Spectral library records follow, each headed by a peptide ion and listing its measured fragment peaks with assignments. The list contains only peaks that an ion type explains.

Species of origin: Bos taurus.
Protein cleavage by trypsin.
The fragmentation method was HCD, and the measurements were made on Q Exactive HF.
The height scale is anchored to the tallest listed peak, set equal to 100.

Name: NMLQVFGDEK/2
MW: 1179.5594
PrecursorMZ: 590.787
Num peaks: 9
147.113 90 y(1)+
218.095 100 a(2)+
246.090 88 b(2)+
258.143 31 y(2)-H2O+
276.156 38 y(2)+
448.201 35 y(4)+
595.273 83 y(5)+
694.340 81 y(6)+
935.476 84 y(8)+
Posterior probability: 99%

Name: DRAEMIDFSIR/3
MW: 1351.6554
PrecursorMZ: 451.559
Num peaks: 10
158.092 29 y(1)-NH3+
175.119 63 y(1)+
272.139 26 b(2)+
288.202 41 y(2)+
375.234 51 y(3)+
441.236 23 y(7)++
472.218 84 b(4)+
522.305 55 y(4)+
603.255 95 b(5)+
637.330 100 y(5)+
Posterior probability: 99%

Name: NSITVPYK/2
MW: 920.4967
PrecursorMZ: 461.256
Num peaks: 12
147.113 43 y(1)+
174.087 26 a(2)+
184.073 5 b(2)-H2O+
202.082 21 b(2)+
297.157 6 b(3)-H2O+
298.139 6 b(3)-NH3+
310.177 10 y(2)+
315.170 5 b(3)+
407.229 100 y(3)+
506.298 10 y(4)+
607.337 32 y(5)+
720.429 15 y(6)+
Posterior probability: 99%